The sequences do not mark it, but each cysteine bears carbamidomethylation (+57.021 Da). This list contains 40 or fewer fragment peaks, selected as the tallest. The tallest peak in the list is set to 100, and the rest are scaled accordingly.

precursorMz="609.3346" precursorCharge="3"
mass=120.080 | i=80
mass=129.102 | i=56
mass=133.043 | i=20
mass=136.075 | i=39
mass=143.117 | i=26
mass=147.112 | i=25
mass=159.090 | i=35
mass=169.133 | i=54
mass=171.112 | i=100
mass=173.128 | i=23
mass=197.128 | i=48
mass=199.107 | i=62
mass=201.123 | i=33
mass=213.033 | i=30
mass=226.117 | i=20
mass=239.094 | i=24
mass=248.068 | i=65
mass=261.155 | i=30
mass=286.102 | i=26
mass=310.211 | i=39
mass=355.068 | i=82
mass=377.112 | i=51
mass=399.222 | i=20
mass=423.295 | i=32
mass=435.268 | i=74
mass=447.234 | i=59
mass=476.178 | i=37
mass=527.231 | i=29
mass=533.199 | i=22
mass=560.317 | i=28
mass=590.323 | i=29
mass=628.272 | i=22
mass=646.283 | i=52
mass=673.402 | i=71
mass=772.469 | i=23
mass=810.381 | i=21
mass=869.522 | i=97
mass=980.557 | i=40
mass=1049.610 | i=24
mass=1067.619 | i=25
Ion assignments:
147.11  y1
261.16  y2
447.23  y3
560.32  y4
673.40  y5
772.47  y6
869.52  y7
435.27  y7^2
1067.62  y9
248.07  b2
377.11  b3
476.18  b4
646.28  b6
129.10  y1-H2O
1049.61  y9-H2O
628.27  b6-H2O
143.12  int(IG-CO)
169.13  int(PV-CO)
171.11  int(IG)
197.13  int(PV)
199.11  int(PT)
310.21  int(PVL)
399.22  int(EVIG)
423.30  int(PVLI)
133.04  imm C(cam)
159.09  imm W
Candidate sequences:
1) SCEVIGIPTPVLIWNK (confidence 99%)
Mods: only the fixed ones
Chemical formula: C84H136N20O23S
Mass error: +0.6 ppm
Bond coverage: 12 of 15
Organism: Homo sapiens

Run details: Sample species: Homo sapiens. The sample: material: urine; clinical group: healthy; extract: protein fraction (ultrafiltration retentate, digested); fraction: fraction 3-5; method: LC-MS/MS, Q Exactive. Note that fragmentation was by HCD.